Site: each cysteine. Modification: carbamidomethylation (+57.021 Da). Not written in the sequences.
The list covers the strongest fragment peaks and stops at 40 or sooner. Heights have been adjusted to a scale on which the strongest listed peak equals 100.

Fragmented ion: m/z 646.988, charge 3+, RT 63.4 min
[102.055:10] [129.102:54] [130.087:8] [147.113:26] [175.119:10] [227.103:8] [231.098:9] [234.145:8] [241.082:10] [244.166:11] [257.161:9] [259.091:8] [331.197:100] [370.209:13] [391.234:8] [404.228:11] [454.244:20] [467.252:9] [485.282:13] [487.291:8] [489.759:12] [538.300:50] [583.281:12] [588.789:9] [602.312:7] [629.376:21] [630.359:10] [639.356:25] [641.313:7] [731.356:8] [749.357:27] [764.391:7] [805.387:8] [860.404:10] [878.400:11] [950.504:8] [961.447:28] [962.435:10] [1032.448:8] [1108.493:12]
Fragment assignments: 147.11 y1, 234.15 y2, 331.20 y3, 487.29 y5, 602.31 y6, 731.36 y7, 860.40 y8, 961.45 y9, 485.28 b4, 639.36 b6, 454.24 b9²⁺, 489.76 b10²⁺, 129.10 y1-H2O, 130.09 y1-NH3, 641.31 precursor-NH3³⁺, 231.10 internal TE, 241.08 internal EE-H2O, 259.09 internal EE, 102.06 immonium E
Putative IDs: {"RKEAPGPNGATEEDGVPSK": 0.99}
Theoretical neutral mass: 1937.9443 Da
Explained intensity: 58%
Source protein: Choline-phosphate cytidylyltransferase A (PCYT1A, P49585)
Measured neutral mass: 1937.942 Da
Order not fixed by the main ion series: R1-A4, P5-G6, P7-G9, G15-V16

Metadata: Sample: Homo sapiens. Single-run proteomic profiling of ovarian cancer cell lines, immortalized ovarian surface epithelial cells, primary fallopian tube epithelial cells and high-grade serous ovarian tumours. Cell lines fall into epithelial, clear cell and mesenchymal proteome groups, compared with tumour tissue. Experimental condition: material: cell line; strain: PEO1. Enzyme: trypsin. Fragmentation method: HCD.